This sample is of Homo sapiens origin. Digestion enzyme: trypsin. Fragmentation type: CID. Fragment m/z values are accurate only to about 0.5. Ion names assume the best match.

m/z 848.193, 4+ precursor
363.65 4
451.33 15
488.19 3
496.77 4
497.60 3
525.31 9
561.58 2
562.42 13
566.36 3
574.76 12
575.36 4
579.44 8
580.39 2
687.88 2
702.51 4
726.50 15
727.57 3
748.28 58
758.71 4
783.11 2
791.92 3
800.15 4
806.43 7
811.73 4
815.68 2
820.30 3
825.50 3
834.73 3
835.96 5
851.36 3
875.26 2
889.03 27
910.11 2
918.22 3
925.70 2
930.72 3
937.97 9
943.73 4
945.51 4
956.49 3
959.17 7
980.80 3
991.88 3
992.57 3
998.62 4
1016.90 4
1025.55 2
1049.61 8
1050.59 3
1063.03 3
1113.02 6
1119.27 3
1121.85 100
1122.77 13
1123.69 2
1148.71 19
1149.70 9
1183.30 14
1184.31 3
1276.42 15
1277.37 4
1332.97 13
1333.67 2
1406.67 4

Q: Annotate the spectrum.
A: 451.33 [y1 +K[+304.2071]] | 579.44 [y2 +Q] | 726.50 [y3 +F] | 702.51 [y8²⁺] | 930.72 [y12²⁺] | 959.17 [y13²⁺ +G] | 1121.85 [y16²⁺ +PLD] | 748.28 [y16³⁺] | 562.42 [b2 +[+304.2071]-EQ] | 806.43 [b4 +PF] | 992.57 [b6 +GE] | 1049.61 [b7 +G] | 525.31 [b7²⁺] | 1148.71 [b8 +V] | 574.76 [b8²⁺] | 1119.27 [b18²⁺] | 1183.30 [b19²⁺ +Q] | 1276.42 [b20²⁺ +W] | 1332.97 [b21²⁺ +I] | 580.39 [y2 isotope] | 727.57 [y3 isotope] | 1050.59 [b7 isotope] | 1149.70 [b8 isotope]

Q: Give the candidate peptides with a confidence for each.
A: [+304.2071]-EQPFGEGVPLDGDDPEHIQWIFQK[+304.2071]
How sure: very high, 99%
Close rivals: -

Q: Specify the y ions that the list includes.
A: y1, y2, y3, y8, y12, y13 and y16.

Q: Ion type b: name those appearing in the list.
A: b2, b4, b6, b7, b8, b18, b19, b20 and b21.